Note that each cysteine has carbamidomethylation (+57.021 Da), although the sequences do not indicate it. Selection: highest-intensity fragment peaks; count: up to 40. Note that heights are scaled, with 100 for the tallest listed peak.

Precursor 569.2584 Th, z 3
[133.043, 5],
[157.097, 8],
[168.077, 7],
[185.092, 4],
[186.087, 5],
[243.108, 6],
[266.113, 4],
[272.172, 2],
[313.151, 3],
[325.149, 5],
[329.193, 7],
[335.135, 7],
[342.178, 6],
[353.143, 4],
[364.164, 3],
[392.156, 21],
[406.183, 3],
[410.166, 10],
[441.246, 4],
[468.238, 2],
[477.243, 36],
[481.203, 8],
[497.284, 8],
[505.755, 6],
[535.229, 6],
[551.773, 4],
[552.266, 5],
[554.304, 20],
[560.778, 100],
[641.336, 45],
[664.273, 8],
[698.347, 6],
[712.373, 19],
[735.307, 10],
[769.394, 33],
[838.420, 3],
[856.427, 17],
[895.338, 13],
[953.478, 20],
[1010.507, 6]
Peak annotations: imm. C(cam) 133.043, y2++ 168.077, b2 243.108, b3-NH3 325.149, b3 342.178, y3 406.183, b4 441.246, y4 535.229, y5 664.273, b6 698.347, y6 735.307, y7 895.338
First choice: NQVVQEICAEEACR (90%)
Elemental formula: C67H112N22O26S2 | Calculated monoisotopic mass: 1704.7560 Da | Mass error: -1.5 ppm | Matched intensity: 16% | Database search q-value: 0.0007 | Residues the ladder does not order: N1-Q2, Q5-E6, C13-R14

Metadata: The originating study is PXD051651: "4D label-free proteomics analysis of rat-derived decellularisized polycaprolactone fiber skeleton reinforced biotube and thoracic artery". The biological material was derived from Rattus norvegicus. Digestion was done with trypsin. The instrument was Orbitrap Fusion, and the fragmentation method was HCD.